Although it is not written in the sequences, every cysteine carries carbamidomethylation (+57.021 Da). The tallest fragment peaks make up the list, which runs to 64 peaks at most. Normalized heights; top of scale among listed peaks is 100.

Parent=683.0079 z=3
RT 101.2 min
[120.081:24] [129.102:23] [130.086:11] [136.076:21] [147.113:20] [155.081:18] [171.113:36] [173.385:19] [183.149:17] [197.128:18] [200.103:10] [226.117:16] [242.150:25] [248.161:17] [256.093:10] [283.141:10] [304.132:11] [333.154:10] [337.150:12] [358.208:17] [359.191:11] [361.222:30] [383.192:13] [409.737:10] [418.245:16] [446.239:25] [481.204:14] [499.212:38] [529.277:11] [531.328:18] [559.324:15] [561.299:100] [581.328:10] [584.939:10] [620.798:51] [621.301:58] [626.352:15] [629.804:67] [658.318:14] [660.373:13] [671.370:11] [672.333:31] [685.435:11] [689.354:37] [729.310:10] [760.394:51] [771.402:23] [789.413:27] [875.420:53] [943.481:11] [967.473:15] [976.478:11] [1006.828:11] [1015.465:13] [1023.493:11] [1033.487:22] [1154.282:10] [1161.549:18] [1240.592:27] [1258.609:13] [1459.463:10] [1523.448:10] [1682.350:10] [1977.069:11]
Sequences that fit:
* LGAFGLTEPGAGTDAQGQQTK	confident
Elemental formula: C87H139N25O32
Theoretical neutral mass: 2046.0018 Da
Explained intensity: 74%
Bonds covered: 17 of 20
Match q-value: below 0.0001
Observed mass: 2046.002 Da
Residues whose order the peaks leave open: F4-G5, G17-Q19
Marked peaks:
147.113 y1
248.161 y2
561.299 y5
689.354 y6
760.394 y7
875.420 y8
976.478 y9
1033.487 y10
1161.549 y12
1258.609 y13
629.804 y13^2
967.473 y20^2
171.113 b2
242.150 b3
446.239 b5
559.324 b6
660.373 b7
789.413 b8
943.481 b10
129.102 y1-H2O
130.086 y1-NH3
358.208 y3-H2O
359.191 y3-NH3
672.333 y6-NH3
1240.592 y13-H2O
620.798 y13-H2O^2
771.402 b8-H2O
418.245 a5
531.328 a6
155.081 PG internal
200.103 AQ internal
226.117 PGA internal
283.141 PGAG internal
333.154 GAFG internal
499.212 PGAGTD internal
120.081 immonium F
621.301 y13-H2O^2 iso1

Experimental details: Conditions of this sample: organism: human gut microbiota; material: fecal microbes (stool). Cleaved with trypsin. The instrument was Orbitrap Fusion, and the fragmentation method was HCD.